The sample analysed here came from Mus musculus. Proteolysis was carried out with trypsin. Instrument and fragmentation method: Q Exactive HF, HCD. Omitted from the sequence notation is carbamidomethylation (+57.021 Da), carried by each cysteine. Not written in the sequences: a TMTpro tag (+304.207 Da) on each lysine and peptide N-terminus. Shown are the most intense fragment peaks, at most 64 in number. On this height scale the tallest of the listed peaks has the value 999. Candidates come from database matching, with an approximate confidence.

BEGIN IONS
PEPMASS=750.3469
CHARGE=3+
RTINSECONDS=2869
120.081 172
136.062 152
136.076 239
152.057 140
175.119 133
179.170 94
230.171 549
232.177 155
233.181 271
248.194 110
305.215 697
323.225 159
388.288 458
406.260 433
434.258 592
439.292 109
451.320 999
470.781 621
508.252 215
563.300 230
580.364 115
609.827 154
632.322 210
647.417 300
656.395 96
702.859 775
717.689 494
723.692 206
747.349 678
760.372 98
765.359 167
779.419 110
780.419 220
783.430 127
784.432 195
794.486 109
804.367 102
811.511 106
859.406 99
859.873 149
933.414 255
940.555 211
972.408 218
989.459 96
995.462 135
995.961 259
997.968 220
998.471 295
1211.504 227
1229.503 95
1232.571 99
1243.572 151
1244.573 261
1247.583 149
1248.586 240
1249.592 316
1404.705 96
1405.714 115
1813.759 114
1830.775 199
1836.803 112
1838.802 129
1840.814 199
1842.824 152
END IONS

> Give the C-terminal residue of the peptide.
Lysine, written K.

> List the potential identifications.
EES[+79.9663]DGEYDEFGRK
Probability correct: 99%
Competing matches: none

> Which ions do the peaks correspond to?
imm(F) = 120.081 | imm(Y) = 136.076 | tag ion = 305.215 | y(4)^2 = 406.260 | b(1) = 434.258 | y(1) = 451.320 | y(5)^2 = 470.781 | b(2) = 563.300 | y(7)^2 = 609.827 | b(3)-98 = 632.322 | y(3)-17 = 647.417 | y(9)^2 = 702.859 | prec-98^3 = 717.689 | b(4)-98 = 747.349 | y(10)^2 = 760.372 | y(4)-17 = 794.486 | b(5)-98 = 804.367 | y(4) = 811.511 | y(12)-98^2 = 859.406 | b(6)-98 = 933.414 | y(5) = 940.555 | b(8)-98 = 1211.504 | y(9) = 1404.705 | y(9) iso1 = 1405.714

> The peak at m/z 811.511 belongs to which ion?
Peak m/z 811.511 -> y(4): the last 4 residues (FGRK), charge 1+.